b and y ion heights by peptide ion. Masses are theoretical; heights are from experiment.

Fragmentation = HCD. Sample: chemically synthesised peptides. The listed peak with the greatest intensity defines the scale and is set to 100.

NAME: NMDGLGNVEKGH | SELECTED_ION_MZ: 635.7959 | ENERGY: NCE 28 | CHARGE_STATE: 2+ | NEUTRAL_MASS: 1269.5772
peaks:
740.369   100 y7+
1025.501   80 y10+
246.091   66 b2+
910.474   57 y9+
156.077   41 y1+
513.254   39 y10++
341.193   34 y3+
418.139   33 b4+
213.098   32 y2+
578.774   31 y11++
470.236   27 y4+
361.118   27 b3+
455.741   23 y9++
683.347   17 y6+
569.304   16 y5+
853.453   16 y8+
531.223   9 b5+
1115.515   9 b11+
801.356   5 b8+
370.688   4 y7++
588.245   3 b6+
427.230   3 y8++
702.288   3 b7+
930.399   3 b9+
1058.494   1 b10+
1156.542   1 y11+

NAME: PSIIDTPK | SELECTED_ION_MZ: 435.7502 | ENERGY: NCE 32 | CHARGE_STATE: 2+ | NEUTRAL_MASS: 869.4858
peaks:
773.440   100 y7+
244.166   70 y2+
686.408   44 y6+
185.092   39 b2+
573.324   37 y5+
345.213   28 y3+
460.240   14 y4+
298.176   12 b3+
147.113   12 y1+
526.287   9 b5+
411.260   3 b4+
627.335   3 b6+

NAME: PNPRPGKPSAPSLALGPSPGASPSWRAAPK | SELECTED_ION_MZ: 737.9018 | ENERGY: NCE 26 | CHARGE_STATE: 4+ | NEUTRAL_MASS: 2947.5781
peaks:
733.381   100 y15++
612.828   61 y12++
742.423   51 b15++
770.933   47 b16++
704.870   40 y14++
685.881   36 b14++
912.505   33 y8+
862.976   32 b18++
789.923   30 y16++
650.362   28 b13++
244.166   26 y2+
649.686   22 y20+++
825.442   21 y17++
974.026   21 y20++
212.103   20 b2+
501.778   19 b10++
456.756   18 y8++
1002.548   16 b10+
500.272   14 y9++
747.426   13 b7+
999.537   10 y9+
902.481   10 b28+++
975.531   10 b21++
1224.648   10 y12+
913.168   9 y28+++
728.420   9 y6+
465.257   7 b4+
925.500   7 y19++
1127.596   6 y11+
593.820   6 b12++
627.011   6 b20+++
656.344   5 y13++
881.984   5 y18++
734.727   5 y23+++
470.249   5 y14+++
575.653   4 b18+++
679.701   4 b22+++
1019.047   4 b22++
940.013   4 b20++
550.304   4 b11++
147.113   4 y1+
673.365   3 y21+++
650.690   3 b21+++
514.291   3 b16+++
815.452   3 y7+
466.259   3 b9++
315.203   2 y3+
535.791   2 y10++
374.217   2 b7++
457.589   2 b14+++

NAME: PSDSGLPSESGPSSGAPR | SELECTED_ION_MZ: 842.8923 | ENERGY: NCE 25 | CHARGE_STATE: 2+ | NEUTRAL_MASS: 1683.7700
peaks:
1128.528   100 y12+
557.257   41 b6+
300.119   10 b3+
815.401   8 y9+
564.768   6 y12++
444.173   6 b5+
728.369   5 y8+
272.172   5 y2+
1298.634   4 y14+
387.151   4 b4+
1031.475   4 y11+
1241.612   4 y13+
870.384   4 b9+
671.347   3 y7+
1385.666   3 y15+
944.443   3 y10+
1413.613   2 b16+
957.416   2 b10+
400.230   2 y4+
654.309   2 b7+
1014.437   1 b11+
1500.693   1 y16+
185.092   1 b2+
741.341   1 b8+
1587.724   1 y17+
750.850   1 y16++
621.310   1 y13++
794.366   1 y17++
1111.490   1 b12+
693.336   1 y15++
487.262   1 y5+
1198.522   1 b13+
1285.554   1 b14+
343.209   1 y3+

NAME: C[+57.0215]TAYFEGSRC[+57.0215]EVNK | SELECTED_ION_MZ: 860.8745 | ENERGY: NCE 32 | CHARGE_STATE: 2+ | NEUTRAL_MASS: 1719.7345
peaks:
333.123   100 b3+
1225.563   76 y10+
261.156   63 y2+
262.086   56 b2+
949.452   54 y8+
1078.495   50 y9+
1388.626   41 y11+
1361.525   31 b11+
730.335   28 y12++
1459.663   25 y12+
496.186   22 b4+
147.113   17 y1+
694.817   14 y11++
780.859   13 y13++
360.224   6 y3+
892.431   6 y7+
1072.452   6 b9+
613.285   6 y10++
681.266   4 b11++

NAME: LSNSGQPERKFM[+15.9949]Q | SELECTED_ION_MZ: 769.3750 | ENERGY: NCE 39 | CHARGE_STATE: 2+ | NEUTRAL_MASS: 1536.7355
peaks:
951.472   100 y7+
201.123   45 b2+
147.076   35 y1+
294.112   32 y2+
476.239   32 y7++
1097.570   19 b10+
725.376   16 y5+
402.198   15 b4+
459.220   15 b5+
315.166   15 b3+
569.275   15 y4+
1136.552   14 y9+
1223.584   10 y10+
969.475   10 b9+
622.823   9 b11++
1079.530   9 y8+
587.278   8 b6+
854.419   7 y6+
612.296   7 y10++
712.833   4 y12++
1244.638   4 b11+
1337.627   4 y11+
568.779   3 y9++
1424.659   3 y12+
669.317   2 y11++

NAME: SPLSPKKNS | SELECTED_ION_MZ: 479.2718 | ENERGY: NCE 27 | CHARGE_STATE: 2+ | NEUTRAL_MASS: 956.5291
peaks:
435.756   100 y8++
660.367   81 y6+
573.336   76 y5+
426.751   43 b8++
185.092   41 b2+
385.208   28 b4+
298.176   27 b3+
106.050   26 y1+
738.451   20 b7+
348.188   9 y3+
220.093   9 y2+
476.283   5 y4+
287.171   4 y5++
330.687   3 y6++

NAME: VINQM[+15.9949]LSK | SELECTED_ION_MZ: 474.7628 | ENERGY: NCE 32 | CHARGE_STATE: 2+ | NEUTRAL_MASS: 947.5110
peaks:
736.366   100 y6+
213.160   27 b2+
849.450   18 y7+
494.264   12 y4+
234.145   12 y2+
622.323   12 y5+
347.229   7 y3+
147.113   5 y1+
425.229   5 y7++
368.687   3 y6++
602.297   2 b5+
327.203   2 b3+
455.261   1 b4+
715.381   1 b6+
311.665   1 y5++
802.413   1 b7+

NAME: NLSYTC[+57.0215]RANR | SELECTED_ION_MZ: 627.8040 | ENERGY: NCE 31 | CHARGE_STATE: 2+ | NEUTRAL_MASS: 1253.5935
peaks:
175.119   100 y1+
228.134   95 b2+
1080.489   69 b9+
570.783   32 y9++
514.241   24 y8++
360.199   22 y3+
1027.474   20 y8+
470.725   19 y7++
315.166   18 b3+
966.446   10 b8+
895.409   9 b7+
777.378   6 y6+

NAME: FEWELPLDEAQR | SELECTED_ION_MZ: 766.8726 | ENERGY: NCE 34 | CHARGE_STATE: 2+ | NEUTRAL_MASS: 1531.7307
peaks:
828.421   100 y7+
941.505   23 y8+
503.257   16 y4+
1070.548   15 y9+
277.118   15 b2+
1256.627   10 y10+
592.240   9 b4+
463.198   8 b3+
374.215   5 y3+
175.119   5 y1+
414.714   5 y7++
618.284   5 y5+
731.368   4 y6+
705.324   2 b5+
471.256   1 y8++
303.178   1 y2+
1385.670   1 y11+